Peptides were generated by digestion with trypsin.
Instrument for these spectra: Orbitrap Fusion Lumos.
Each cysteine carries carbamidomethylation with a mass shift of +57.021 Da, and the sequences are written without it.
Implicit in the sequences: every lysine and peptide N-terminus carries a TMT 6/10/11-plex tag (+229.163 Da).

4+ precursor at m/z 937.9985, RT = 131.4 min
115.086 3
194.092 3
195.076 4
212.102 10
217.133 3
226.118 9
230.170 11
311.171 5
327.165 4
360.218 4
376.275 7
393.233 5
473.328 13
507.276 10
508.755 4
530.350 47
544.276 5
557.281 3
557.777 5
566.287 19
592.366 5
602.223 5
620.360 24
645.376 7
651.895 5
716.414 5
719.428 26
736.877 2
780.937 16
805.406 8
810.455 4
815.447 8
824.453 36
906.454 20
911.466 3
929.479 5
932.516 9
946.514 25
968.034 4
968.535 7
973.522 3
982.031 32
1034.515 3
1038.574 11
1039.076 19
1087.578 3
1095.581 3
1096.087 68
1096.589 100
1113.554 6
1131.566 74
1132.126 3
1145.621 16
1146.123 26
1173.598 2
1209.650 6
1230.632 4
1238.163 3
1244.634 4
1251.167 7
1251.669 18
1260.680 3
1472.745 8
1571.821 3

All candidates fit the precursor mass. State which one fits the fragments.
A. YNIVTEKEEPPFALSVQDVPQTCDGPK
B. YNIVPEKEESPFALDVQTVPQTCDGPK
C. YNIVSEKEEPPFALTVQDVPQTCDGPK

Answer: B

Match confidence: 0.99
Labelled peaks:
int(PQ): 226.118
cleaved tag: 230.170
int(PQT): 327.165
y1: 376.275
b1: 393.233
y2: 473.328
b2: 507.276
y7-H2O++: 508.755
y3: 530.350
int(PFALD): 544.276
y8-H2O++: 557.281
y8-NH3++: 557.777
y8++: 566.287
a3: 592.366
int(PQTCD): 602.223
b3: 620.360
y4: 645.376
b7++: 651.895
b8++: 716.414
b4: 719.428
b9++: 780.937
y5: 805.406
b10-H2O++: 815.447
b10++: 824.453
y6: 906.454
y15++: 929.479
b12++: 946.514
b13-NH3++: 973.522
b13++: 982.031
y7: 1034.515
b14++: 1038.574
b14++ M+1: 1039.076
b15-NH3++: 1087.578
b15++: 1096.087
b15++ M+1: 1096.589
y8-H2O: 1113.554
y8: 1131.566
b16++: 1145.621
b16++ M+1: 1146.123
b17++: 1209.650
y9: 1230.632
b18-H2O++: 1251.167
b18-NH3++: 1251.669